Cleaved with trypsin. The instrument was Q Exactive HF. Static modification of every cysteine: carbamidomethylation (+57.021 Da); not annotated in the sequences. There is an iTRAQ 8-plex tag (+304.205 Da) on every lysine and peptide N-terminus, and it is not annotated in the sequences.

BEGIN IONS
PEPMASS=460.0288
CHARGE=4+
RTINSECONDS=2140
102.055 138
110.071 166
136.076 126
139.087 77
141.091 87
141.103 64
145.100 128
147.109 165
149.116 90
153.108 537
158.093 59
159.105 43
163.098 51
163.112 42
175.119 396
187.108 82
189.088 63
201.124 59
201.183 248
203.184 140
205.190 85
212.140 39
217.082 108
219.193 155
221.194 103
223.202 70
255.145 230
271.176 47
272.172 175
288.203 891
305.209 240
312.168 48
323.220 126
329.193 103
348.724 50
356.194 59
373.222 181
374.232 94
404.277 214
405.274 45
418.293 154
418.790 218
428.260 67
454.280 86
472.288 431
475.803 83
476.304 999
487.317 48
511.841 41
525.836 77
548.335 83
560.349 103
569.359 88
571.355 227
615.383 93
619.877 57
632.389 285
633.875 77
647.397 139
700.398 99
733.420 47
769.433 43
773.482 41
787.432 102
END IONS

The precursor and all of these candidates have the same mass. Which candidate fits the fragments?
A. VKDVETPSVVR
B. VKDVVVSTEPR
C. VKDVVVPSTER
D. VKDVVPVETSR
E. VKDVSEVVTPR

E

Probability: 99%
Fragment annotation: 175.119 is y1, 272.172 is y2, 373.222 is y3, 472.288 is y4, 571.355 is y5, 700.398 is y6, 787.432 is y7, 404.277 is b1, 418.790 is b2²⁺, 476.304 is b3²⁺, 525.836 is b4²⁺, 569.359 is b5²⁺, 633.875 is b6²⁺, 158.093 is y1-NH3, 255.145 is y2-NH3, 356.194 is y3-NH3, 454.280 is y4-H2O, 769.433 is y7-H2O, 560.349 is b5-H2O²⁺, 187.108 is int(VS), 189.088 is int(SE-CO), 201.124 is int(VT), 217.082 is int(SE), 548.335 is int(KD), 102.055 is imm E